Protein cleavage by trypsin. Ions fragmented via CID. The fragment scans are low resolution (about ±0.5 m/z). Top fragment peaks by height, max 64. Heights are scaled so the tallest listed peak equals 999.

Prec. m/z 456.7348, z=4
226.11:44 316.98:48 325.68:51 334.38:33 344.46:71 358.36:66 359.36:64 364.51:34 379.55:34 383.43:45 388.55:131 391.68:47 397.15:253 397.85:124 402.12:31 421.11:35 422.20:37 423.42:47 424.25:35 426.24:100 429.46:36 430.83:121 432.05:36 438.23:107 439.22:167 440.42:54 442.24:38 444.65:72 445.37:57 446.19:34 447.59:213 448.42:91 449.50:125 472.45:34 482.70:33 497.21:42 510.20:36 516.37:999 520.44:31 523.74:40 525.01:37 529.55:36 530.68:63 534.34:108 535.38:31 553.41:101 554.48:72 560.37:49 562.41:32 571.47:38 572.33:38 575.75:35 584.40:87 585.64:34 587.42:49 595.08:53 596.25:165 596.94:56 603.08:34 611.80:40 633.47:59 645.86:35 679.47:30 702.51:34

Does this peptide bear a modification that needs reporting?
Yes, record a heavy SILAC label on K1, carbamidomethylation on C7, a heavy SILAC label on K10 and a heavy SILAC label on K16.

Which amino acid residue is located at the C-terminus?
Lysine [K].

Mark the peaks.
226.11 [y2], 516.37 [y9^2], 596.25 [y10^2], 534.34 [b5], 397.15 [b7^2], 535.38 [b5 M+1]

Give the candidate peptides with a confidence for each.
1. K[+8.0142]NPGEVC[+57.0215]PAK[+8.0142]WEEGAK[+8.0142], probability 0.98